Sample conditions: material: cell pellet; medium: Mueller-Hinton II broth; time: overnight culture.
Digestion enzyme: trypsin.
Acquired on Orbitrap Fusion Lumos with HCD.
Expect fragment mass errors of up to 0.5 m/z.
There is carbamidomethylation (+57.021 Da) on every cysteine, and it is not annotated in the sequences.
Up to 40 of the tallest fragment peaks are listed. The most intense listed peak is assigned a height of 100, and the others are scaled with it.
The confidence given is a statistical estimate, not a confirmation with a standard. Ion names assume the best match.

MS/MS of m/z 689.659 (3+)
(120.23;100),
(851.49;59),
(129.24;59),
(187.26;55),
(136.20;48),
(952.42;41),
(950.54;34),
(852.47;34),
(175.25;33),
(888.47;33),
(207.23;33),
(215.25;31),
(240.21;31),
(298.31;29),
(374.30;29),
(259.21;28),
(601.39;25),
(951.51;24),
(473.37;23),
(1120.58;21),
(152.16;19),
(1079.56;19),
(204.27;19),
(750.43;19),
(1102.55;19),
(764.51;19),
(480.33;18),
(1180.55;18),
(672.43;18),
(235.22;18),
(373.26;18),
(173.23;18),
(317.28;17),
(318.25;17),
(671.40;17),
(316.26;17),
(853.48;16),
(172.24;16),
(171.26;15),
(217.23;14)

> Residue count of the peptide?
Its length is 18 residues.

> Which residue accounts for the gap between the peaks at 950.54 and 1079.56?
For a gap of 129.02, the match is glutamate (E), with residue mass 129.04.

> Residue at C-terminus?
It is arginine (R).

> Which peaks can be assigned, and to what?
m/z 175.25: y1 +R
m/z 152.16: y2++ +K
m/z 374.30: y3 +A
m/z 473.37: y4 +V
m/z 601.39: y5 +Q
m/z 764.51: y6 +Y
m/z 851.49: y7 +S
m/z 950.54: y8 +V
m/z 1079.56: y9 +E
m/z 1180.55: y10 +T
m/z 888.47: y15++
m/z 235.22: b2 +FS
m/z 207.23: a2
m/z 120.23: Imm-F
m/z 136.20: Imm-Y
m/z 852.47: y7 isotope
m/z 951.51: y8 isotope

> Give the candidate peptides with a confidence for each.
FSGNYGNM(+15.99)TEVSYQVAKR
Estimated confidence: 99%

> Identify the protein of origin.
Protein YdgH (ydgH, P76177), residues 267 to 284.

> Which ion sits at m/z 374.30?
Ion y3 is the peak at m/z 374.30: the last 3 residues (AKR), charge 1+.